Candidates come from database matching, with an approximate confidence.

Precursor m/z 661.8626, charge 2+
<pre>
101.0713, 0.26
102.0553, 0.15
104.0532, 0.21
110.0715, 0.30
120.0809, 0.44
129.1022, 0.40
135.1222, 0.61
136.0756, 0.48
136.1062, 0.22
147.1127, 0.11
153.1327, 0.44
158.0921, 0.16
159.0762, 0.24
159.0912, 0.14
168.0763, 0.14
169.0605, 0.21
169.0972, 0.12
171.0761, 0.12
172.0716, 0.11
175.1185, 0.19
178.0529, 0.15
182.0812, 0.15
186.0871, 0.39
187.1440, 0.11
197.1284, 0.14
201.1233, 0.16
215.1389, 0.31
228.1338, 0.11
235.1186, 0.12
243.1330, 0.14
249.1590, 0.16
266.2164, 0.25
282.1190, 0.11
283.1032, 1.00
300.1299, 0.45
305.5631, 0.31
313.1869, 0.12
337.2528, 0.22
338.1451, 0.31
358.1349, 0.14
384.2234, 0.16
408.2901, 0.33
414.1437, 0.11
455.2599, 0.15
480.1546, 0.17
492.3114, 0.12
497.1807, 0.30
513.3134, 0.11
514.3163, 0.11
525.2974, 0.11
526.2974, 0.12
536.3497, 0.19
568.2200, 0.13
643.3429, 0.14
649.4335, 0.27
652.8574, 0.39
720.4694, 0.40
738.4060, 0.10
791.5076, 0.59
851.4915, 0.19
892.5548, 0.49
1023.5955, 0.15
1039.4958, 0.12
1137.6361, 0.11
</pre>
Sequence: QGNMTAALQAALK(+6.02) - confident, 99%
Mods: a heavy SILAC label on K13; Elemental formula: C49[13C]6H97N17O18S; Precursor error: -1.0 ppm; Share of listed intensity explained: 55%; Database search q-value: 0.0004; Protein: Actin-related protein 2/3 complex subunit 5 (Arpc5, Q9CPW4)
Ion assignments: 153.1327 [y1]; 266.2164 [y2]; 337.2528 [y3]; 408.2901 [y4]; 536.3497 [y5]; 649.4335 [y6]; 720.4694 [y7]; 791.5076 [y8]; 892.5548 [y9]; 1023.5955 [y10]; 1137.6361 [y11]; 186.0871 [b2]; 300.1299 [b3]; 135.1222 [y1-H2O]; 136.1062 [y1-NH3]; 168.0763 [b2-H2O]; 169.0605 [b2-NH3]; 282.1190 [b3-H2O]; 283.1032 [b3-NH3]; 414.1437 [b4-NH3]; 1039.4958 [b11-H2O]; 101.0713 [a1]; 158.0921 [a2]; 652.8574 [prec-H2O++]; 172.0716 [internal GN]; 313.1869 [internal ALQ]; 384.2234 [internal AALQ]; 104.0532 [immonium M]

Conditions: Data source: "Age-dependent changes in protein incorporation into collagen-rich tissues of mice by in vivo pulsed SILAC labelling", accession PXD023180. Sample source (organism): Mus musculus. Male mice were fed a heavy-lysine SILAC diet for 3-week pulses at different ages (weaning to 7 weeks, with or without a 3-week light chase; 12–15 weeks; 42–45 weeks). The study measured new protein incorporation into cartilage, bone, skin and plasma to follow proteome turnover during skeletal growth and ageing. Recorded for this sample: treatment: pulsed SILAC heavy lysine diet. Enzymatic digestion was performed using trypsin. Dissociation method: HCD.